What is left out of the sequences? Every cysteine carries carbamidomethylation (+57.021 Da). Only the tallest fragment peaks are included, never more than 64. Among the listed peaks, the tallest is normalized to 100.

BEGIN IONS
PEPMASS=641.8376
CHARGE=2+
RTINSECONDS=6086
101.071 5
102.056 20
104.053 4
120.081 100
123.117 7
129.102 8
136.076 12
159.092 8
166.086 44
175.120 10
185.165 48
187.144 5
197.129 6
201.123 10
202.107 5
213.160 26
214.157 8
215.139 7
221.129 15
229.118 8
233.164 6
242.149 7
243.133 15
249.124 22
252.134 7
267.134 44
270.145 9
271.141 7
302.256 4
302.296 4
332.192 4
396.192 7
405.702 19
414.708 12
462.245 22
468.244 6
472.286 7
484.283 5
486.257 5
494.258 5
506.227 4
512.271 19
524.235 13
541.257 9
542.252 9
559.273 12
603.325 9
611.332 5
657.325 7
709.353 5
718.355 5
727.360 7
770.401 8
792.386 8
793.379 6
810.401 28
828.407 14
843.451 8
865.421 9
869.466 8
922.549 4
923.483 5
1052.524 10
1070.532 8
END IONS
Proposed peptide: IVGDTIGNVFTF - 0.99
Precursor mass error: +0.1 ppm; Backbone bonds with an ion: 6 of 11; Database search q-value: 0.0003; Source protein: Chlorophyll binding protein (LHC, D7FKU4); Protein positions: 208-219; Species: Ectocarpus siliculosus; Order taken from the database: I1-V2, G3-T5, I6-N8
What each peak is: immonium F = 120.081; a2 = 185.165; y2 = 267.134; y1 = 166.086; b2 = 213.160; y2-H2O = 249.124; b8 = 770.401; b9 = 869.466; y3-H2O = 396.192; internal-TI = 215.139; internal-GNV = 271.141; b5-H2O = 468.244; internal-TI-H2O = 197.129; internal-TI-CO = 187.144; b5 = 486.257

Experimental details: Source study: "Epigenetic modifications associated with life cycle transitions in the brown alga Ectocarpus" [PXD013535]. Derived from Ectocarpus siliculosus. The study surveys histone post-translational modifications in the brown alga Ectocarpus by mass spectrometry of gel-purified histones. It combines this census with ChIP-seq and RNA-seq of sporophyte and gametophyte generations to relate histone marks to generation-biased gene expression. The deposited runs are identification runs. Histones acid-extracted from isolated nuclei, TCA-precipitated, separated on 14% SDS-PAGE; bands excised and digested with trypsin/LysC (or chymotrypsin, ArgC, elastase); nanoLC-MS/MS on Q Exactive HF-X or TripleTOF 6600, Mascot search. Sample conditions: strain: Ec32; material: histones from isolated nuclei; extract: acid-extracted histones, SDS-PAGE gel band, protease digest. The digest was prepared with trypsin. Mass spectrometer Q Exactive HF-X, fragmentation HCD.